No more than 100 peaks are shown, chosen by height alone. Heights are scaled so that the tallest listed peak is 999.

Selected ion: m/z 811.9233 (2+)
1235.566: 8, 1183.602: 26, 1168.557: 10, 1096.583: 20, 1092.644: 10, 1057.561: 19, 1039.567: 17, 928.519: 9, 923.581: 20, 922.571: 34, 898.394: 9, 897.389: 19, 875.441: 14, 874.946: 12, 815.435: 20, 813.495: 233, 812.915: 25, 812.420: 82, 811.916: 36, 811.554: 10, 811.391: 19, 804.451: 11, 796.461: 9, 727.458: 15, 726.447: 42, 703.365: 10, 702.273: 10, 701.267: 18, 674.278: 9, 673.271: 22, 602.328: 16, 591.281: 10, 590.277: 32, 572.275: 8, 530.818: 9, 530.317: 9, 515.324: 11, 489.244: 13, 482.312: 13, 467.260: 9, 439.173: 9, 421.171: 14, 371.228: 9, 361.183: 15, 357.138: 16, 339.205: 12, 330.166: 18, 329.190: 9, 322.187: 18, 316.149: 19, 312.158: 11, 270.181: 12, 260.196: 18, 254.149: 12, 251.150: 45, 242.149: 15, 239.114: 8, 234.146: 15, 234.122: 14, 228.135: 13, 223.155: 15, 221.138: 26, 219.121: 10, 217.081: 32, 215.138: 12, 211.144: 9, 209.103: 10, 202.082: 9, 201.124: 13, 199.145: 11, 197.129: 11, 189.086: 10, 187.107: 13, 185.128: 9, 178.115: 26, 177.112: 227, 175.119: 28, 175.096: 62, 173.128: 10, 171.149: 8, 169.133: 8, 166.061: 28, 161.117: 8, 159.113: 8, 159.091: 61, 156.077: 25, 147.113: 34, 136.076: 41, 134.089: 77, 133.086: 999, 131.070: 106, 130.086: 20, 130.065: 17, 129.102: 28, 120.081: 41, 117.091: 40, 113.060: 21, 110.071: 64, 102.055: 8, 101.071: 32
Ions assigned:
| m/z | ion |
|---|---|
| 110.071 | immonium H |
| 159.091 | immonium W |
| 726.447 | y6+ |
| 120.081 | immonium F |
| 811.916 | precursor++ |
| 922.571 | y8+ |
| 147.113 | y1+ |
| 101.071 | immonium Q |
| 129.102 | y1-H2O+ |
| 673.271 | a5+ |
| 923.581 | y8+ 13C |
| 130.086 | y1-NH3+ |
| 897.389 | b7+ |
| 260.196 | y2+ |
| 701.267 | b5+ |
| 702.273 | b5+ 13C |
| 898.394 | b7+ 13C |
| 530.317 | y9++ |
| 371.228 | y3-NH3+ |
| 674.278 | a5+ 13C |
| 530.818 | y9++ 13C |
Best candidate: FDWDHPVPLQQIK
ID confidence: 90%
Not ruled out: none in contention
Theoretical neutral mass: 1621.8253 Da | Mass error: +4.2 ppm | Share of listed intensity explained: 16% | Protein: UDP-glucose 6-dehydrogenase 1 (UGD1, Q9FZE1) | Location: 381-393 | Residues whose order the peaks leave open: F1-D4, P6-V7, P8-Q11

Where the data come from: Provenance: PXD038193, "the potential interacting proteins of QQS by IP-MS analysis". The sample derives from Arabidopsis thaliana. Anthers at flower stages 12-15 were collected; proteins were immunoprecipitated via the FLAG or GFP tag and analysed by LC-MS/MS on an LTQ instrument. Conditions of this sample: material: anthers; time: flower stage 12-15; genotype: wild type; extract: anti-FLAG immunoprecipitation. The digestion used trypsin. Acquisition: HCD on LTQ.